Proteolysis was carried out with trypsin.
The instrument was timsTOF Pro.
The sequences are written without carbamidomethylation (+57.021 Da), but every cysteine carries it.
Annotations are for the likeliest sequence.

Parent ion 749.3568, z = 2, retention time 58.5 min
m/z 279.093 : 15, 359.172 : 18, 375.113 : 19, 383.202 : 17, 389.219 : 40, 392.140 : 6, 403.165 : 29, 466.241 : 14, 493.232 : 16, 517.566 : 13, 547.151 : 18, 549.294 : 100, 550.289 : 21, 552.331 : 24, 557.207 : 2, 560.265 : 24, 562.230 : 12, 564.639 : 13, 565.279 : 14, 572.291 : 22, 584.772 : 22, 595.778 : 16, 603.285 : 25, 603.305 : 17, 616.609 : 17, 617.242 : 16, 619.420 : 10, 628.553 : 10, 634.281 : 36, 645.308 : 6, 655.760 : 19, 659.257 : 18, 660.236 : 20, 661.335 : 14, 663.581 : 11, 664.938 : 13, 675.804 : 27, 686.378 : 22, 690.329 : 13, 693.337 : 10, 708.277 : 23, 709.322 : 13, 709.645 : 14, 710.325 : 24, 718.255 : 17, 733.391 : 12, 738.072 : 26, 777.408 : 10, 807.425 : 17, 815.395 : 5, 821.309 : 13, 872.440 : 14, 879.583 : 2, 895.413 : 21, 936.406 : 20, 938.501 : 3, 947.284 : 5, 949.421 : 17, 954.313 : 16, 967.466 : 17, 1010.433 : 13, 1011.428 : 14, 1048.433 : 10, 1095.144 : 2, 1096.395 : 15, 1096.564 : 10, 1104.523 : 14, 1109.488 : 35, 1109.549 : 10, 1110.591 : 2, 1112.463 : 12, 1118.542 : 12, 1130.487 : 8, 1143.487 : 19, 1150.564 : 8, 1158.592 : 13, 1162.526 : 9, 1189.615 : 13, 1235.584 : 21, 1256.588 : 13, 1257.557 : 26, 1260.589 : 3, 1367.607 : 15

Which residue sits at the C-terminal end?
It is lysine (K).

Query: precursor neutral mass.
The value is 1496.699 Da, the product of (m/z − 1.00728) and 2.

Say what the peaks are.
y5 = 549.29 | y6 = 709.32 | y7 = 895.41 | y8 = 1010.43 | y9 = 1109.49 | y10 = 1256.59 | b3 = 389.22 | b5 = 603.31 | b7 = 949.42 | y11-NH3 = 1367.61 | b9-NH3 = 1130.49

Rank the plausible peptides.
IQFVDWCPTGFK
Conf.: confident

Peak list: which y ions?
y5, y6, y7, y8, y9 and y10.

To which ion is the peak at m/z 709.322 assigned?
Ion y6 is the peak at m/z 709.322: the last 6 residues (CPTGFK), charge 1+.

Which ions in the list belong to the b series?
b3, b5 and b7.

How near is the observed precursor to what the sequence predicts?
The calculated value is m/z 749.3634, and the resulting error is -8.8 ppm.